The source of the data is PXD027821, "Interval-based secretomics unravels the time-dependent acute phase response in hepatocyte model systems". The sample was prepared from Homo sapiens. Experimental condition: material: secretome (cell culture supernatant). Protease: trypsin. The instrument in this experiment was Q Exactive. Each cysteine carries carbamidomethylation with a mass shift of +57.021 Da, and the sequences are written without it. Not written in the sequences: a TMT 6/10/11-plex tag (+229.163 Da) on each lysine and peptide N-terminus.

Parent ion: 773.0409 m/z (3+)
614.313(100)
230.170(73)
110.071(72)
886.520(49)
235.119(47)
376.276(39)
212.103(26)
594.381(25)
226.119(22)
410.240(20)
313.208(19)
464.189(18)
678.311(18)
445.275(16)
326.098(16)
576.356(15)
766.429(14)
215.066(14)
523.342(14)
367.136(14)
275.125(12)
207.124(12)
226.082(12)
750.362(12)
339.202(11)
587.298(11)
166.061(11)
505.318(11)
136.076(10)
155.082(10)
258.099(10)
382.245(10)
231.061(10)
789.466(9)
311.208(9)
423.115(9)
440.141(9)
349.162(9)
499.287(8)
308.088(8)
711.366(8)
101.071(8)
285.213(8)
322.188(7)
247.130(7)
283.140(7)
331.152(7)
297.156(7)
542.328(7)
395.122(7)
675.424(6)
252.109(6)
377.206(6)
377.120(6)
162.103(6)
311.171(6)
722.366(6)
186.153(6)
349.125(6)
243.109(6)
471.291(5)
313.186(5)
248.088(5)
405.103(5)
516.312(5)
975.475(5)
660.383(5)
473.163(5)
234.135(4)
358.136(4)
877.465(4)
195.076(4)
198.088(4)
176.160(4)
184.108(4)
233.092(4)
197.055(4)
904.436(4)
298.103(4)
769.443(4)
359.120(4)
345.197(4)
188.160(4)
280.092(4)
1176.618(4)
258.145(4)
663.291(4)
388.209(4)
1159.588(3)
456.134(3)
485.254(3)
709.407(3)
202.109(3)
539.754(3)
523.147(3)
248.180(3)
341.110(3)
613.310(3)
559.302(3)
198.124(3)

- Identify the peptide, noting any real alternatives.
  M[Oxidation]WDPHNDPNAQGDAFK
Assignment confidence: 99%

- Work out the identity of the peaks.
  y1 (376.276), y2 (523.342), y3 (594.381), y4 (709.407), y5 (766.429), y9 (1176.618), b1 (377.206), b3 (678.311), y6-NH3 (877.465), y9-NH3 (1159.588), b2-CH4SO (499.287), b3-CH4SO (614.313), b4-CH4SO (711.366), immonium Q (101.071), immonium H (110.071), tag ion (230.170)

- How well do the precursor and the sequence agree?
  The theoretical m/z is 773.0406, which gives an error of +0.4 ppm.